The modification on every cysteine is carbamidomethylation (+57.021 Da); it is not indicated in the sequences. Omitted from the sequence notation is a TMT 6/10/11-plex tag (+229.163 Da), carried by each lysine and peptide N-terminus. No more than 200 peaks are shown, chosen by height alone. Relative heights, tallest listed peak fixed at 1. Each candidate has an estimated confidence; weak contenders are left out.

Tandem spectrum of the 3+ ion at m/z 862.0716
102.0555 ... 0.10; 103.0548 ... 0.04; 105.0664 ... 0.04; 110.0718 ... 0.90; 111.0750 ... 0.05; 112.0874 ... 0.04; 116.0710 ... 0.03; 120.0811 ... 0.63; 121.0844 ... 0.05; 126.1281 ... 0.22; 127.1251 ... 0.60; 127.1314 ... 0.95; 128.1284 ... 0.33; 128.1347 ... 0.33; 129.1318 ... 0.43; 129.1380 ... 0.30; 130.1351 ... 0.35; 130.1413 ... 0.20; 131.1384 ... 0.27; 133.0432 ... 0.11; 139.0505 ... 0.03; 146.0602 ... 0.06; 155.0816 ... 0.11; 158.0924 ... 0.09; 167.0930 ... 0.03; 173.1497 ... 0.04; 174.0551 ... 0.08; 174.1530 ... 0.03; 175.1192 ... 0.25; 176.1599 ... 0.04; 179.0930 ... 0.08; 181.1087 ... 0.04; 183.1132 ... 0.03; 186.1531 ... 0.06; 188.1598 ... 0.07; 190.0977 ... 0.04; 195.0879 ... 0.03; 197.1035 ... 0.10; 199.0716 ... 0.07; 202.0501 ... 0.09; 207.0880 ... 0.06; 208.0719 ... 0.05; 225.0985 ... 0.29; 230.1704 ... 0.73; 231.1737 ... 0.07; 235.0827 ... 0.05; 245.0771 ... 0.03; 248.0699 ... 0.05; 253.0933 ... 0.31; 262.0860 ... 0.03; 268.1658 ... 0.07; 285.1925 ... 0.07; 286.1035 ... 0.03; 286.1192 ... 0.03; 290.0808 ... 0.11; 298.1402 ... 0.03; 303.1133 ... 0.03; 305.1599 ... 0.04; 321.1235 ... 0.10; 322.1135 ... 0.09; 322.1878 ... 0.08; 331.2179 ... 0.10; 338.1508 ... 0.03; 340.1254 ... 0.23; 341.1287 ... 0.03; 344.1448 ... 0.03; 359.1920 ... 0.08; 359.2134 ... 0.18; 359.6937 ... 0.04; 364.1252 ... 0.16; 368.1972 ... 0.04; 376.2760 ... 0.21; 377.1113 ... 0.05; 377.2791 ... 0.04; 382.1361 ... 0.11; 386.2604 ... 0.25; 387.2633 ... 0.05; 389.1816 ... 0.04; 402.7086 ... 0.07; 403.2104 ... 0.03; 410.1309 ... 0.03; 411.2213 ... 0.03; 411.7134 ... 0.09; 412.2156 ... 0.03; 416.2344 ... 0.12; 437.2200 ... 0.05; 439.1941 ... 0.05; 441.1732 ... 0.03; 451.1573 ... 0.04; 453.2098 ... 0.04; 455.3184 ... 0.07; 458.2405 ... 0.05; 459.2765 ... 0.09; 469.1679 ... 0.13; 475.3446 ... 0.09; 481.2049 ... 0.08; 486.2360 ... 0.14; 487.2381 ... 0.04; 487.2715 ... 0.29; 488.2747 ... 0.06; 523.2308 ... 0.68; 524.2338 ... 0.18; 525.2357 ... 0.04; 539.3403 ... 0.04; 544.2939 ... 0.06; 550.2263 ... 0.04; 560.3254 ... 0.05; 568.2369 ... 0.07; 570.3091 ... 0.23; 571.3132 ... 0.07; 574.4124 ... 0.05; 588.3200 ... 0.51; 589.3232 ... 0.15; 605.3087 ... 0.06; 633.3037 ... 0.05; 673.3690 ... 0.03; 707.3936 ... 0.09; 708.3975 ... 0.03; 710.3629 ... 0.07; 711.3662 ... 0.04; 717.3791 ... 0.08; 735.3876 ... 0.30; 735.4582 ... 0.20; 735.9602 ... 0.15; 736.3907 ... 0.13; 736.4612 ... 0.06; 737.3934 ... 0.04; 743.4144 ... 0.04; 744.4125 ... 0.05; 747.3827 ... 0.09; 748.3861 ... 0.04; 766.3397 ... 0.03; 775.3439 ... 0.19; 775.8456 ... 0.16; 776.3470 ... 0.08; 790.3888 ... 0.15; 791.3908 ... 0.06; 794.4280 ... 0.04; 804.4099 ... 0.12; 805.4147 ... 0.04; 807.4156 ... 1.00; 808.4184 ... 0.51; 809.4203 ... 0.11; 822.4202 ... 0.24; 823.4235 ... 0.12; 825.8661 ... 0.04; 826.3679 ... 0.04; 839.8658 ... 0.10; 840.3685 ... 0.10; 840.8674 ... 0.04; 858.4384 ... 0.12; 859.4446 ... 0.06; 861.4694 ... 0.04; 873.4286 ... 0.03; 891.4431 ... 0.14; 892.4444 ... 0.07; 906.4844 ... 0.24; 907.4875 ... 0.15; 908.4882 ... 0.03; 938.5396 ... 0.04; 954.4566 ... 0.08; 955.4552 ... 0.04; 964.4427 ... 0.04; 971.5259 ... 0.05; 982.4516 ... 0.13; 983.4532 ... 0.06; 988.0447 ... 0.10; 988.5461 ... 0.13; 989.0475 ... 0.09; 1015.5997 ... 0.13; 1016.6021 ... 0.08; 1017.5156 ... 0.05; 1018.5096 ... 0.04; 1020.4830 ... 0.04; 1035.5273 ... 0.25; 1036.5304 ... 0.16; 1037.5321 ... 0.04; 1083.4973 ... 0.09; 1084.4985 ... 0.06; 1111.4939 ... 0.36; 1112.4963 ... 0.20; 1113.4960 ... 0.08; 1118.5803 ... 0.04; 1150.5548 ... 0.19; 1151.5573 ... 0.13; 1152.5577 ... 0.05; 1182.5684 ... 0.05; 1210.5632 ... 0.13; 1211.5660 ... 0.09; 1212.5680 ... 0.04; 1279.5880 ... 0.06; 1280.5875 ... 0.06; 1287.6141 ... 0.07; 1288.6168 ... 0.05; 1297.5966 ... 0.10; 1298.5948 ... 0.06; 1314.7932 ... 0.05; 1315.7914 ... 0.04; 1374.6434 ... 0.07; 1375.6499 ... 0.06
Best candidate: EGATFSCEVSHDEVPGLW[Dioxidation]FR
Match confidence: 0.90
Modified residues: dioxidation on W18
Theoretical neutral mass: 2583.1903 Da
Share of listed intensity explained: 79%
Backbone bonds with an ion: 17 of 19
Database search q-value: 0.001
Protein match: non-specific serine/threonine protein kinase (Obscn, J9JIB2)
Location: 64-83
Fragment ions: 807.4156 y6; 127.1314 reporter; 110.0718 immonium H; 230.1704 tag ion; 523.2308 y3-NH3; 120.0811 immonium F; 127.1251 reporter; 588.3200 b4; 808.4184 y6 M+1; 129.1318 reporter; 1111.4939 b8; 130.1351 reporter; 128.1347 reporter; 128.1284 reporter; 253.0933 internal HD; 735.3876 b5; 129.1380 reporter; 487.2715 b3; 225.0985 internal SH; 131.1384 reporter; 175.1192 y1; 1035.5273 y8; 906.4844 y7; 822.4202 b6; 570.3091 b4-H2O; 340.1254 internal SHD; 126.1281 reporter; 130.1413 reporter; 1112.4963 b8 M+1; 1150.5548 y9; 775.3439 b12++; 524.2338 y3-NH3 M+1; 359.2134 b1; 364.1252 internal HDE-H2O; 1036.5304 y8 M+1; 775.8456 b12++ M+1; 907.4875 y7 M+1; 790.3888 y6-NH3; 589.3232 b4 M+1; 486.2360 internal PGLW[Dioxidation]; 469.1679 internal SHDE; 1210.5632 b9; 982.4516 b7; 1151.5573 y9 M+1; 736.3907 b5 M+1; 804.4099 b6-H2O; 416.2344 b2; 823.4235 b6 M+1; 155.0816 internal PG; 382.1361 internal HDE; 133.0432 immonium C(cam); 809.4203 y6 M+2; 290.0808 internal CE; 331.2179 a1; 102.0555 immonium E; 1297.5966 b10; 840.3685 b13++ M+1; 839.8658 b13++; 197.1035 internal SH-CO; 707.3936 a5; 322.1135 internal SHD-H2O; 1083.4973 a8; 158.0924 y1-NH3; 459.2765 a3; 1211.5660 b9 M+1; 1113.4960 b8 M+2; 322.1878 y2; 954.4566 a7; 481.2049 internal HDEV; 776.3470 b12++ M+2; 717.3791 b5-H2O; 231.1737 tag ion M+1; 268.1658 internal PGL; 571.3132 b4-H2O M+1; 1374.6434 y11; 710.3629 y5; 1287.6141 y10; 1279.5880 b10-H2O; 791.3908 y6-NH3 M+1; 983.4532 b7 M+1; 1280.5875 b10-H2O M+1; 207.0880 internal SH-H2O; 1375.6499 y11 M+1; 1298.5948 b10 M+1; 488.2747 b3 M+1; 1084.4985 a8 M+1; 560.3254 a4; 111.0750 immonium H M+1; 121.0844 immonium F M+1; 1017.5156 y8-H2O; 1152.5577 y9 M+2; 248.0699 internal SC; 633.3037 internal PGLW[Dioxidation]F; 1182.5684 a9; 439.1941 internal VSHD; 1288.6168 y10 M+1; 377.1113 internal SCE; 389.1816 internal GLW[Dioxidation]; 794.4280 a6; 1037.5321 y8 M+2; 805.4147 b6-H2O M+1; 453.2098 internal EVSH; 487.2381 internal PGLW[Dioxidation] M+1; 840.8674 b13++ M+2; 525.2357 y3-NH3 M+2; 955.4552 a7 M+1; 964.4427 b7-H2O; 1212.5680 b9 M+2; 737.3934 b5 M+2; 711.3662 y5 M+1; 112.0874 immonium R-NH3; 305.1599 y2-NH3; 908.4882 y7 M+2; 262.0860 internal CE-CO; 245.0771 internal DE; 341.1287 internal SHD M+1; 708.3975 a5 M+1; 766.3397 b12-H2O++; 344.1448 internal DEV

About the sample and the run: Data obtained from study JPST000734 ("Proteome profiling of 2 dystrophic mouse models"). The material is from Mus musculus. Experimental condition: strain: C57BL/6 background; material: tibialis anterior muscle; health: mixed: healthy and Duchenne muscular dystrophy models; time: 16 weeks of age; multiplexed genotypes: wild type, mdx, mdx52 (3 mice each); fraction: IEF fraction 36. Protease used: trypsin. For these measurements the instrument was Q Exactive and fragmentation was done by HCD.